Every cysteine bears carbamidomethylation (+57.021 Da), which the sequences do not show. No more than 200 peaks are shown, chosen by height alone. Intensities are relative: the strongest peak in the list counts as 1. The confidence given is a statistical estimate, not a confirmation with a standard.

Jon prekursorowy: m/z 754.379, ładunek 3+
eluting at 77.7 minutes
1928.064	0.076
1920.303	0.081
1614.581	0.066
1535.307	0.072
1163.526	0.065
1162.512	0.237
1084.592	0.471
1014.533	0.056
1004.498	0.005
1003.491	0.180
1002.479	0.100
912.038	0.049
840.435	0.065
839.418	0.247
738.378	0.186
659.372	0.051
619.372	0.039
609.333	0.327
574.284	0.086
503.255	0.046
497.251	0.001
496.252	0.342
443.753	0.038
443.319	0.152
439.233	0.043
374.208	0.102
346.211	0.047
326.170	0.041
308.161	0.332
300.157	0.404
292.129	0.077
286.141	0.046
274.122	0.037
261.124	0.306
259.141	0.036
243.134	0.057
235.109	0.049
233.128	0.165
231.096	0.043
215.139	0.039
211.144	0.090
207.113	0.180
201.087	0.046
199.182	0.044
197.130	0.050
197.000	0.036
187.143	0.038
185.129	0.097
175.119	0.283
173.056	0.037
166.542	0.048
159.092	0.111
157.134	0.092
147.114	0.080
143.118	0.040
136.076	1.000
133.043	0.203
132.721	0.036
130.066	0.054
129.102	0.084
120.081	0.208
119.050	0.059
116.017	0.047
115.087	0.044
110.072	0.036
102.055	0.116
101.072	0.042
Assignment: LADLPYIEALCYTELGYTR [0.99]
PTMs: only the fixed ones | Elemental formula: C103H157N23O32S | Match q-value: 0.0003
Ion assignments:
102.06 → Imm-E
133.04 → Imm-C(cam)
136.08 → Imm-Y
157.13 → a2
175.12 → y1
185.13 → b2
201.09 → int. EA
211.14 → int. LP
215.14 → int. IE-CO
231.10 → int. TE
233.13 → int. PY-CO
243.13 → int. IE
259.14 → y2-NH3
261.12 → int. PY
274.12 → int. LC
300.16 → b3
326.17 → int. DLP
374.21 → int. LPY
439.23 → y3
496.25 → y4
497.25 → y4 13C
574.28 → int. PYIEA
609.33 → y5
738.38 → y6
839.42 → y7
1002.48 → y8
1162.51 → y9

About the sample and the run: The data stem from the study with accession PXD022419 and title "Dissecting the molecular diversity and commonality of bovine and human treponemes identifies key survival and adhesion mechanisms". Cell pellets lysed in SDS/DTT with heating and sonication, FASP digestion with trypsin, desalted; nanoLC on a 50 cm C18 column with a 90 min gradient; Q Exactive data-dependent top-10 HCD. Recorded for this sample: material: cell pellet. The proteins were cleaved with trypsin. The measurements were made on Q Exactive.